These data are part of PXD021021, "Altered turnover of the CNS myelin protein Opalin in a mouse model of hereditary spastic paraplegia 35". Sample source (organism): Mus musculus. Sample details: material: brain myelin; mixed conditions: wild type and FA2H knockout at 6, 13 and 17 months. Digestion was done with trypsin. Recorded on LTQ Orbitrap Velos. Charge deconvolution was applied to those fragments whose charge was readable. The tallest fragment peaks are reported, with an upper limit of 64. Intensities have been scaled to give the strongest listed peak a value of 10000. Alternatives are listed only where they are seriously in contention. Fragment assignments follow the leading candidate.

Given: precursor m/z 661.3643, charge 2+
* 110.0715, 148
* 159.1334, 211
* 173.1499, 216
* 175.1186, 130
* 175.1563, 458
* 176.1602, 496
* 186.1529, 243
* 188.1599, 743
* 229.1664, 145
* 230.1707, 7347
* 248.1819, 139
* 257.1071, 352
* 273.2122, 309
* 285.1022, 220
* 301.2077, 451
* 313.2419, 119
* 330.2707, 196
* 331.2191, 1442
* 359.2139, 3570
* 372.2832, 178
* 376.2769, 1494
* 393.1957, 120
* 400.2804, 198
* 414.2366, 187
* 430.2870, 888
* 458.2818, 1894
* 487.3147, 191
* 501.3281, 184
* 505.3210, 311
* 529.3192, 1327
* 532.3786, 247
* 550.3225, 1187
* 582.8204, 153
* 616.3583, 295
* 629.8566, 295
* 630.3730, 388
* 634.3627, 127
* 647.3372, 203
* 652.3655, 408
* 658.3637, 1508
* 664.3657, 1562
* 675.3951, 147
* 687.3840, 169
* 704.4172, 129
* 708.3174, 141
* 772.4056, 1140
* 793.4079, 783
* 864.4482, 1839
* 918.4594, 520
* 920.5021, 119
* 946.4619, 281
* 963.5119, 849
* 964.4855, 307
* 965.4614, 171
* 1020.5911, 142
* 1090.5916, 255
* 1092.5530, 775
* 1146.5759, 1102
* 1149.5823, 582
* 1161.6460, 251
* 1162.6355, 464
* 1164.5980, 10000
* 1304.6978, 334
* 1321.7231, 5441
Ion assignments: 376.2769: y1 +K(tmt), 550.3225: y2 +C(pam), 664.3657: y3 +N, 793.4079: y4 +E, 864.4482: y5 +A, 963.5119: y6 +V, 359.2139: b1 +(tmt)-E, 458.2818: b2 +V, 529.3192: b3 +A, 658.3637: b4 +E, 772.4056: b5 +N, 647.3372: y3-NH3, 331.2191: a1, 430.2870: a2, 501.3281: a3, 652.3655: prec-H2O^2, 1321.7231: prec, 230.1707: whole tag
Candidates:
#1 (tmt)-EVAENC(pam)K(tmt) 99%
Elemental formula: C50[13C]8H98N12[15N]2O18S
Matched intensity: 59%
Backbone bonds with an ion: 6 of 6
Source protein: Isocitrate dehydrogenase [NAD] subunit alpha, mitochondrial (Idh3a, Q9D6R2)
Residues: 217-223
Species: Mus musculus
Precursor neutral mass: 1320.714 Da
Residues the ladder does not order: none